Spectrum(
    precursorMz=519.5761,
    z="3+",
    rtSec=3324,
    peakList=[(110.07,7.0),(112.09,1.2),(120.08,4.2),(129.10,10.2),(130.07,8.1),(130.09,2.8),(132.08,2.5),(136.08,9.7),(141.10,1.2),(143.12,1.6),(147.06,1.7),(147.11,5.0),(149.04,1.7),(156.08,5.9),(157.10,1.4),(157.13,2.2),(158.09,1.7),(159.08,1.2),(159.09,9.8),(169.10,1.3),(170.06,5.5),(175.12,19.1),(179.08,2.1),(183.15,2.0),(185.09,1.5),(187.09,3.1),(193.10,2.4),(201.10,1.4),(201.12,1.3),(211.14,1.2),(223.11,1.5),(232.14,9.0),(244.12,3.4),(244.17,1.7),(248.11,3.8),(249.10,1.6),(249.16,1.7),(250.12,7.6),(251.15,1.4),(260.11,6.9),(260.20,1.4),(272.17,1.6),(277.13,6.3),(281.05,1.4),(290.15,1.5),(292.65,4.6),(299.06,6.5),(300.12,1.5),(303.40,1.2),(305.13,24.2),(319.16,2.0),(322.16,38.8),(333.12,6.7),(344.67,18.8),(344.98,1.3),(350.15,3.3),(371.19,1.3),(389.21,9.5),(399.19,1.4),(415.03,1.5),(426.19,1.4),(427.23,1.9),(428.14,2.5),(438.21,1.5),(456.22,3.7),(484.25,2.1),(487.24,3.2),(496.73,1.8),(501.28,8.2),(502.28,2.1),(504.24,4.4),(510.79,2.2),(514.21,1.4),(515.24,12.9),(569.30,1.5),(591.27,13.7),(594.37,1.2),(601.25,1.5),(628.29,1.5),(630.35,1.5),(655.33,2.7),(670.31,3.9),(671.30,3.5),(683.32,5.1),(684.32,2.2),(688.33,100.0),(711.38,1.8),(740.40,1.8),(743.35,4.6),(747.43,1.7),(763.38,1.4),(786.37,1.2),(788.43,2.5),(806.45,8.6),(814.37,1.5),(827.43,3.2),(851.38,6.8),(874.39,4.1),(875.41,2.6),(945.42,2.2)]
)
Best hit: RDGWPAMC[Propionamide]IHGDK
Match confidence: 90%
Modifications: propionamide on C8
Monoisotopic mass: 1555.7024 Da
Precursor error: +2.6 ppm
Share of listed intensity explained: 16%
Protein: Probable ATP-dependent RNA helicase DDX17 (DDX17, Q92841)
Precursor neutral mass: 1555.706 Da
Fragment annotation: {"y1": 147.11, "y3": 319.16, "y4": 456.22, "y5": 569.30, "y6": 743.35, "y7": 874.39, "y8": 945.42, "b4": 515.24, "b6": 683.32, "b7": 814.37, "y1-H2O": 129.10, "y1-NH3": 130.09, "y2-H2O": 244.12, "y4-H2O": 438.21, "a4": 487.24, "a6": 655.33, "a7": 786.37, "H immonium": 110.07, "R-NH3 immonium": 112.09, "W immonium": 159.09}

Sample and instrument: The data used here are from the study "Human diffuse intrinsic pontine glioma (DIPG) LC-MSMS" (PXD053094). The sample is from Homo sapiens. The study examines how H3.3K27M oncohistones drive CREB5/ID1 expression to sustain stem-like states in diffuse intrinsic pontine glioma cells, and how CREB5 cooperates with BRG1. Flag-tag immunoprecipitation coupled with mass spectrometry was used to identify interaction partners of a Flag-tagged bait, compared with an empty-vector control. Sample conditions: material: anti-Flag immunoprecipitate from whole-cell lysate; extract: Flag affinity pull-down, SDS-PAGE gel bands. Protease for the digest: trypsin. Fragmentation was carried out by HCD, with Q Exactive HF as the instrument.